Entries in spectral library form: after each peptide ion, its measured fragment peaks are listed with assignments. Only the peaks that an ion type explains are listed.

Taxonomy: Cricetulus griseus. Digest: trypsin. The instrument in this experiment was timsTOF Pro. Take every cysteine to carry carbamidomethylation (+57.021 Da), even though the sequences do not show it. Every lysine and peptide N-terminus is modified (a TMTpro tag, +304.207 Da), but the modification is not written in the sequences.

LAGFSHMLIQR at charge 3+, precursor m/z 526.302
110.072 100 Imm-H
120.081 74 Imm-F
390.306 7 a1
399.235 3 y3-NH3
416.262 5 y3
418.298 13 b1
489.333 15 b2
512.314 2 y4-NH3
529.343 12 y4
546.357 24 b3
660.382 32 y5
665.427 13 a4
693.423 10 b4
752.460 4 a5
762.442 5 b5-H2O
780.457 13 b5
797.438 5 y6
884.473 5 y7
P(correct): 99%